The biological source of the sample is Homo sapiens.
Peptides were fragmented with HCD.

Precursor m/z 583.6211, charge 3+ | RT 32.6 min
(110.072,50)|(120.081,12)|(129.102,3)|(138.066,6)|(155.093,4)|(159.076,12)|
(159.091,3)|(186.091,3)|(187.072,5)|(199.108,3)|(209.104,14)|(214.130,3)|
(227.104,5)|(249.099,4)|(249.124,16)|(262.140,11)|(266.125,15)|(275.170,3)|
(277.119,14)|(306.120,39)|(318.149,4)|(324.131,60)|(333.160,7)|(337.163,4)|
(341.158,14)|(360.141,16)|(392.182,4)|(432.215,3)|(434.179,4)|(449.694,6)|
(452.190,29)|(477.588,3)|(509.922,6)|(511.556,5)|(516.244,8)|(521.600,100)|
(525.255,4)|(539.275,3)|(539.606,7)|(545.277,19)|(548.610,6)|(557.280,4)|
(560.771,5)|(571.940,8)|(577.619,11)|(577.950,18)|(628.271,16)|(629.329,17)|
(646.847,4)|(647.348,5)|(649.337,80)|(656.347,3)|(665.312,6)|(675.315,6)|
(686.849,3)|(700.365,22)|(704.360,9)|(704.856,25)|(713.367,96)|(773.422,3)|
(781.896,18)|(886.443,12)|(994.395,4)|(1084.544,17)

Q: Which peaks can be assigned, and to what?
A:
  360.141 y3
  516.244 y4
  629.329 y5
  700.365 y6
  886.443 y7
  1084.544 y9
  649.337 y11(2+)
  713.367 y12(2+)
  781.896 y13(2+)
  521.600 y13(3+)
  545.277 y14(3+)
  187.072 b2
  324.131 b3
  452.190 b4
  665.312 b6
  333.160 b6(2+)
  432.215 b8(2+)
  525.255 b9(2+)
  560.771 b10(2+)
  704.360 y12-H2O(2+)
  704.856 y12-NH3(2+)
  306.120 b3-H2O
  434.179 b4-H2O
  686.849 b12-NH3(2+)
  159.076 a2
  577.619 precursor-H2O(3+)
  577.950 precursor-NH3(3+)
  199.108 internal PT
  209.104 internal AH
  214.130 internal GR
  227.104 internal PE
  266.125 internal HQ
  337.163 internal AHQ
  110.072 Imm-H
  159.091 Imm-W

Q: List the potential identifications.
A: DAHQGRPTWALRPED
Estimated confidence: near certain, 99%